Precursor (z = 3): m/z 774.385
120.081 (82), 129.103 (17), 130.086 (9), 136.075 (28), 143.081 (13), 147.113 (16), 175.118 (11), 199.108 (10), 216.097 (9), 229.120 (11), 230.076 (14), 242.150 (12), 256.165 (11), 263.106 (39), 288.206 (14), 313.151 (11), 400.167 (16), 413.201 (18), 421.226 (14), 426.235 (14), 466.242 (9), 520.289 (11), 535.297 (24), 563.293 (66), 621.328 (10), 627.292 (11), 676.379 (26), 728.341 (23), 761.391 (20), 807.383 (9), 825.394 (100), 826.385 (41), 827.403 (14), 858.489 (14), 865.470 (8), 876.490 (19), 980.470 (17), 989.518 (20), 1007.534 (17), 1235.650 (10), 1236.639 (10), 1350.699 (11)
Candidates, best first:
1. AALPSHVVTMLDNFPTNLHPM[Oxidation] (prob. 0.90)
2. AALPSHVVTMLDNFPTNLHP[Oxidation]M (prob. 0.05)
Localization is not certain.
PTMs: oxidation on M21
Chemical formula: C103H161N27O30S2
Theoretical neutral mass: 2320.1344 Da
Intensity explained: 70%
Bonds covered: 11 of 20
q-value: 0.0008
Precursor neutral mass: 2320.133 Da
Termini: one end was not made by the enzyme
Order not shown by the fragments: P4-V7, V8-T9, L11-D12, N13-F14, N17-L18, P20-M21
Labelled peaks (top candidate):
- y2 +PM[Oxidation], 263.11
- y3 +H, 400.17
- y5 +NL, 627.29
- y6 +T, 728.34
- y7 +P, 825.39
- y7(2+), 413.20
- b2 +AA, 143.08
- b3 +L, 256.17
- b7, 676.38
- b9 +VT, 876.49
- b10 +M, 1007.53
- b12 +LD, 1235.65
- y2-CH4SO, 199.11
- y5-CH4SO, 563.29
- y7-CH4SO, 761.39
- y7-H2O, 807.38
- b9-H2O, 858.49
- b10-H2O, 989.52
- int TN, 216.10
- int LD, 229.12
- int DN, 230.08
- int PTN, 313.15
- int PTNL, 426.24
- int TNLH, 466.24
- int PSHVV, 520.29
- imm F, 120.08

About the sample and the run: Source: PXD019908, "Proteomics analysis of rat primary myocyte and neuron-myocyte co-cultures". The sample originates from Rattus norvegicus. Conditions of this sample: material: neonatal cardiomyocyte and sympathetic neuron co-culture cells; treatment: co-culture with sympathetic stellate neurons. Proteins were cut into peptides with trypsin. Spectra were acquired on Q Exactive.